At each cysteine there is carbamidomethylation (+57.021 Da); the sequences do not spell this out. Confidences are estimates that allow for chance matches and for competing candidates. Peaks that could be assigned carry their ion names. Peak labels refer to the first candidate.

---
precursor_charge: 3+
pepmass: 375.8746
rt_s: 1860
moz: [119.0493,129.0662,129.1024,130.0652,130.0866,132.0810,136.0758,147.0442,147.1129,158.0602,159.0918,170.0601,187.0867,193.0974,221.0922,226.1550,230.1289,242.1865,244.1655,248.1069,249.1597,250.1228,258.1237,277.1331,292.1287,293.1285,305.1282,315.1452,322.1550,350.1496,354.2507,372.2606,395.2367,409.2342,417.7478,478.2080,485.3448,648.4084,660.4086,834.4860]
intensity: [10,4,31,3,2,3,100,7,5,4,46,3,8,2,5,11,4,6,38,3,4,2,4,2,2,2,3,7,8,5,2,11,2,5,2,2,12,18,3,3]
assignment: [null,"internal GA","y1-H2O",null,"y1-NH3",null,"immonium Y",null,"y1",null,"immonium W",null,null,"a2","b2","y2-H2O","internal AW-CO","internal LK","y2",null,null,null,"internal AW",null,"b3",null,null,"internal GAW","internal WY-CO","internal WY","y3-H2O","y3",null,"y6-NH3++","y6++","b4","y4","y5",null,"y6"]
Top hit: YGAWYLKPK (prob. 99%)
Molecular formula: C57H80N12O12
Monoisotopic mass: 1124.6019 Da
Precursor mass error: +0.1 ppm
Measured neutral mass: 1124.602 Da
Order taken from the database: Y1-G2

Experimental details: Sample details: run type: standard. Fragmentation was carried out by HCD. These are synthetic peptides, not a digest.